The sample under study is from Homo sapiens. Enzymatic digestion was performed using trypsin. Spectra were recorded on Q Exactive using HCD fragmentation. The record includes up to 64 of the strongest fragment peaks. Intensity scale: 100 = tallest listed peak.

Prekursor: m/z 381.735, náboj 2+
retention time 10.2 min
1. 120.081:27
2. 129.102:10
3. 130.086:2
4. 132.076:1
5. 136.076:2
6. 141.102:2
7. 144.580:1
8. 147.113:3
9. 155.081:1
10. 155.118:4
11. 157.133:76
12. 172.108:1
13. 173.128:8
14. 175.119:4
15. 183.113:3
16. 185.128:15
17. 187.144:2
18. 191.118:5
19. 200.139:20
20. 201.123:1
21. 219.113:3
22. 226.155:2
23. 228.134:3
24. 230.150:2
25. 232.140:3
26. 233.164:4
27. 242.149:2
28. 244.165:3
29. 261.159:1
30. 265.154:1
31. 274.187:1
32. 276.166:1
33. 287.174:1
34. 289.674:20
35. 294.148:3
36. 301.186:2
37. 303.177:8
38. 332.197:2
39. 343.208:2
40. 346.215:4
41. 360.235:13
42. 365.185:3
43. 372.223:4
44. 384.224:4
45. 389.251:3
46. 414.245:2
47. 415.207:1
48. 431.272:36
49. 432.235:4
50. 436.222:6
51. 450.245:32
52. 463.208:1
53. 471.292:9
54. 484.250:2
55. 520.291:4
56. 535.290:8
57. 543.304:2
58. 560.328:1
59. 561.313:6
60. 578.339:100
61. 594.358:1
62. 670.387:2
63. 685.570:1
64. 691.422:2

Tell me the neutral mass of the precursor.
Evaluating 2 × (m/z − 1.00728) gives 761.455 Da.

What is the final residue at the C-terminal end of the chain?
The residue is lysine (K).

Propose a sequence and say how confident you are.
  AIFAGRK, probability 0.99

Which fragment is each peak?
{"147.113": "y1", "360.235": "y3", "431.272": "y4", "578.339": "y5", "289.674": "y5^2+", "691.422": "y6", "346.215": "y6^2+", "185.128": "b2", "332.197": "b3", "129.102": "y1-H2O", "130.086": "y1-NH3", "343.208": "y3-NH3", "414.245": "y4-NH3", "561.313": "y5-NH3", "157.133": "a2", "191.118": "internal FA-CO", "219.113": "internal FA", "233.164": "internal IF-CO", "261.159": "internal IF", "432.235": "internal FAGR", "120.081": "imm(F)"}

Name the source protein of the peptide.
Beta-enolase (ENO3, P13929), residues 421 to 427.